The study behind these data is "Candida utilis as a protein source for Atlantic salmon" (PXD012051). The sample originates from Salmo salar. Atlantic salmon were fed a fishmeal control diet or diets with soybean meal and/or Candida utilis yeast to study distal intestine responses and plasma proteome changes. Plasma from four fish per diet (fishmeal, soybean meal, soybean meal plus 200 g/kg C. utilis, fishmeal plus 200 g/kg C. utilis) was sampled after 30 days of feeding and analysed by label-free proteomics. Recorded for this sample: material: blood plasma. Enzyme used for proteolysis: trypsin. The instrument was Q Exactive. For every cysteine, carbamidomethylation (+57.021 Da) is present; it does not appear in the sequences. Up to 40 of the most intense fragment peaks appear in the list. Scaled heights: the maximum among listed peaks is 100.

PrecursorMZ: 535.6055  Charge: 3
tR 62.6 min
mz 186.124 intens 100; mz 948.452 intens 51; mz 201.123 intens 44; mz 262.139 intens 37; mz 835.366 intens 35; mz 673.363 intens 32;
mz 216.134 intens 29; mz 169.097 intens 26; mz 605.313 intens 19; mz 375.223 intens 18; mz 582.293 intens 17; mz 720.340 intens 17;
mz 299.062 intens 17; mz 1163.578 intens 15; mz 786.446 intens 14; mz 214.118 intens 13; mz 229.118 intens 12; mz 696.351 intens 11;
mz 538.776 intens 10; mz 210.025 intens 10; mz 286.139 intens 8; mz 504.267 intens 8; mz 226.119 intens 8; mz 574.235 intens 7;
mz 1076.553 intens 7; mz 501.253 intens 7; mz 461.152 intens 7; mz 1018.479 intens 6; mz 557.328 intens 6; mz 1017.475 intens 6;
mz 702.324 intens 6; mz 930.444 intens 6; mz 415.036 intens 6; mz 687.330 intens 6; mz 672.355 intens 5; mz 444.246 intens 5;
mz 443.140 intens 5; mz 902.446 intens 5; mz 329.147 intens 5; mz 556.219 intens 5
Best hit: NVDISKLDDTEIDK
Chance of being right: 99%
PTMs: none; Molecular formula: C67H113N17O28; Monoisotopic mass: 1603.7941 Da; Error: +0.4 ppm; Explained intensity: 73%; Cleavages seen: 11 of 13; Protein's organism: Salmo salar; Measured neutral mass: 1603.795 Da; Order not fixed by the main ion series: N1-V2, D13-K14
Fragment assignments: 186.124: a2, 948.452: y8, 201.123: internal IS, 262.139: y2, 835.366: y7, 216.134: internal SK, 605.313: y5, 375.223: y3, 582.293: y10 2+, 720.340: y6, 1163.578: y10, 214.118: b2, 229.118: internal DI, 696.351: y12 2+, 538.776: y9 2+, 504.267: y4, 1076.553: y9, 461.152: internal DDTE, 702.324: y6-H2O, 930.444: y8-H2O, 444.246: internal DISK, 329.147: b3